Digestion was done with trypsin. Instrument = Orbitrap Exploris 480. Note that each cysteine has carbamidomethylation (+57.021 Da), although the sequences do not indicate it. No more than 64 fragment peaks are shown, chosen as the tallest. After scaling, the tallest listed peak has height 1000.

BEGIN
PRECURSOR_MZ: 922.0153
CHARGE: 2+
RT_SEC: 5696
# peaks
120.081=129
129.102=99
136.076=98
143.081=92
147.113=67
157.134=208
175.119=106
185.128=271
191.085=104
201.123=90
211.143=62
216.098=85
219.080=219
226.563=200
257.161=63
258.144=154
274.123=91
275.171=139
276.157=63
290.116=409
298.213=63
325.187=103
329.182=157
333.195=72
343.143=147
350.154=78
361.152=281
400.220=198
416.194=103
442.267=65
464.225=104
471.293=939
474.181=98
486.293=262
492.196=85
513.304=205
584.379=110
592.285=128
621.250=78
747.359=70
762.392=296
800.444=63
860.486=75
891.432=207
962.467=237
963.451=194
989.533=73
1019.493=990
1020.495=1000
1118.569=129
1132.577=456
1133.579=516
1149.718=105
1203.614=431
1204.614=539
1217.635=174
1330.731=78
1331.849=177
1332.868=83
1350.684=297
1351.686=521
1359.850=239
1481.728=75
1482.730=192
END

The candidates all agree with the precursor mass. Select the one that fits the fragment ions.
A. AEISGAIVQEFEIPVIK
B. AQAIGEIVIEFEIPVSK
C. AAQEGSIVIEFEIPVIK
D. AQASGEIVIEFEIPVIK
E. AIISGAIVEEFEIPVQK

(E)

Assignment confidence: 99%
What each peak is:
* 147.113 = y_1
* 275.171 = y_2
* 471.293 = y_4
* 584.379 = y_5
* 860.486 = y_7
* 989.533 = y_8
* 1118.569 = y_9
* 1217.635 = y_10
* 1330.731 = y_11
* 185.128 = b_2
* 298.213 = b_3
* 442.267 = b_5
* 513.304 = b_6
* 129.102 = y_1-H2O
* 257.161 = y_2-H2O
* 258.144 = y_2-NH3
* 157.134 = a_2
* 216.098 = SGA internal
* 325.187 = PVQ internal
* 329.182 = ISGA internal
* 120.081 = imm. F